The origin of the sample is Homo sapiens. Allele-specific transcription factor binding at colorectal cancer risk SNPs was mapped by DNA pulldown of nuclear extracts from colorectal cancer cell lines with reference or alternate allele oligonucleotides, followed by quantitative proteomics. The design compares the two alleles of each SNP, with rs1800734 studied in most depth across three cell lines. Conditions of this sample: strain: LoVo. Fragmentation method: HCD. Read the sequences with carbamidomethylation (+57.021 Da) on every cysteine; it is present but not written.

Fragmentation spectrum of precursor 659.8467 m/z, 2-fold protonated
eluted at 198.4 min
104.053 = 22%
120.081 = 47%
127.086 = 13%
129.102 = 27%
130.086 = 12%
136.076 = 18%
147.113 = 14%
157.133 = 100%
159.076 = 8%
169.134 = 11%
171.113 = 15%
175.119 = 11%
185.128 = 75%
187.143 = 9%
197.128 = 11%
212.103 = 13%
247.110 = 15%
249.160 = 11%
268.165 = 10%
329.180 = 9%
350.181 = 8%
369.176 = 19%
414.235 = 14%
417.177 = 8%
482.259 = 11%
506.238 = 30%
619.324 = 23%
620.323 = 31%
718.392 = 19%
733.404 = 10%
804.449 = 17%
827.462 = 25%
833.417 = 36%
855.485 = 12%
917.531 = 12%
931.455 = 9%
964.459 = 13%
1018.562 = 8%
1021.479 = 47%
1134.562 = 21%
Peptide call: AILGMDVLCQAK (confident)
Formula: C56H99N15O17S2
Monoisotopic mass: 1317.6785 Da
Precursor error: +0.3 ppm
Explained intensity: 57%
Order not fixed by the main ion series: A1-I2, C9-A11
What each peak is: 147.11 y1, 506.24 y4, 619.32 y5, 718.39 y6, 833.42 y7, 964.46 y8, 1021.48 y9, 1134.56 y10, 185.13 b2, 129.10 y1-H2O, 130.09 y1-NH3, 329.18 y3-NH3, 157.13 a2, 171.11 int LG, 417.18 int LGMD, 104.05 imm M